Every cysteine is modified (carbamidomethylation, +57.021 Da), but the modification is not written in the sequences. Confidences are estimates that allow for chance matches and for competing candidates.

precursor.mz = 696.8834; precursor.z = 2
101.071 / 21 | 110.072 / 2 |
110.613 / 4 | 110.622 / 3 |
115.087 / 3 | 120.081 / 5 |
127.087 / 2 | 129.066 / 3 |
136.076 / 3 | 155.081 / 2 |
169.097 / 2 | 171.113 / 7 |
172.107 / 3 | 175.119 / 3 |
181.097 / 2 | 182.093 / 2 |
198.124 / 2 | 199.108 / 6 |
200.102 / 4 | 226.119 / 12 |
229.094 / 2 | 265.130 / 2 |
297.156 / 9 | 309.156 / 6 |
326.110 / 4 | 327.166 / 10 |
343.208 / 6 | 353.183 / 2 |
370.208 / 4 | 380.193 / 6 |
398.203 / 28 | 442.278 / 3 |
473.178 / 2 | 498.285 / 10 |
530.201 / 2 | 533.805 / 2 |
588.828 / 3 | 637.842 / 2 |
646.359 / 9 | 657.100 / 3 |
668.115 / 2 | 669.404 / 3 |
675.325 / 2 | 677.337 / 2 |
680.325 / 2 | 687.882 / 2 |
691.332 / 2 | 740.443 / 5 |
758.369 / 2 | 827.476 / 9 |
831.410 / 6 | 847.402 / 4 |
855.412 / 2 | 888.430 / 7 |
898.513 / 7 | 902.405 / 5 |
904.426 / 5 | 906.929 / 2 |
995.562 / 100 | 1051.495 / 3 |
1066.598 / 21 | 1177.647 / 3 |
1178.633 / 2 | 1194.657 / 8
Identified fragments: y10+ 995.562, b4+ 398.203, y11+ 1066.598, immonium Q 101.071, internal PQ 226.119, y10++ 498.285, b3+ 327.166, y13++ 646.359, y8+ 827.476, internal PQA 297.156, y12+ 1194.657, a2+ 171.113, y9+ 898.513, b4-H2O+ 380.193, b3-H2O+ 309.156, b2+ 199.108, y3+ 343.208, y7+ 740.443, internal QA 200.102, a4+ 370.208, y6+ 669.404, y1-NH3+ 172.107, y12-H2O++ 588.828, y4+ 442.278, internal GP 155.081, y11++ 533.805, internal AP 169.097, y13-NH3++ 637.842, prec-H2O++ 687.882, internal PQ-CO 198.124, internal GP-CO 127.087, b2-H2O+ 181.097
First choice: TPQAPASANLVGPR(+14.02) (99%)
Molecular formula: C60H101N19O19
Cleavages seen: 10 of 13
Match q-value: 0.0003
From protein: Serine/arginine repetitive matrix protein 2 (SRRM2, Q9UQ35)
Order not shown by the fragments: N9-L10, G12-R14

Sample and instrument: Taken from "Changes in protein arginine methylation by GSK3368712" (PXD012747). Sampled organism(s): Homo sapiens. For digestion, trypsin was used. Fragmentation used: HCD.